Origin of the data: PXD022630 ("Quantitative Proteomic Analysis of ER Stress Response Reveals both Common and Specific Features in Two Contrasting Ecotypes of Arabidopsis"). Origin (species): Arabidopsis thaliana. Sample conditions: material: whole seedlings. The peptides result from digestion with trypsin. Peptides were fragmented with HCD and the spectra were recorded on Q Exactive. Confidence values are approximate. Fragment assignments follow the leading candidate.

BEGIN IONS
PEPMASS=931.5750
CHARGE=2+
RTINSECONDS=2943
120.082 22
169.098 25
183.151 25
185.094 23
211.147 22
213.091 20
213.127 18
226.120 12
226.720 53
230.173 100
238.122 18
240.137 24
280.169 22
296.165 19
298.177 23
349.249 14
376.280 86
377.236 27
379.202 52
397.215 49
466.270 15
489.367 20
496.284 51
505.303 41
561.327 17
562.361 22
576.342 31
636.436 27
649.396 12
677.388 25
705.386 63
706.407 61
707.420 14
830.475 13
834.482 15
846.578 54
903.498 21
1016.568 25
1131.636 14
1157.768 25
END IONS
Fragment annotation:
ion	m/z
y(1) +K(tmt)	376.280
y(2) +L	489.367
y(3) +F	636.436
y(5) +PI	846.578
y(8) +PTL	1157.768
b(2) +(tmt)-FQ	505.303
b(3) +A	576.342
b(4) +E	705.386
b(6) +PT	903.498
b(7) +L	1016.568
a(1)	349.249
a(4)	677.388
imm(F)	120.082
intact tag	230.173
Likeliest peptide: (tmt)-FQAEPTLPIFLK(tmt)
Certainty: 99%
Monoisotopic mass: 1861.1119 Da; Precursor mass error: +12.6 ppm; Cleavages seen: 8 of 11; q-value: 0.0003; Order taken from the database: F1-Q2, P5-T6, P8-I9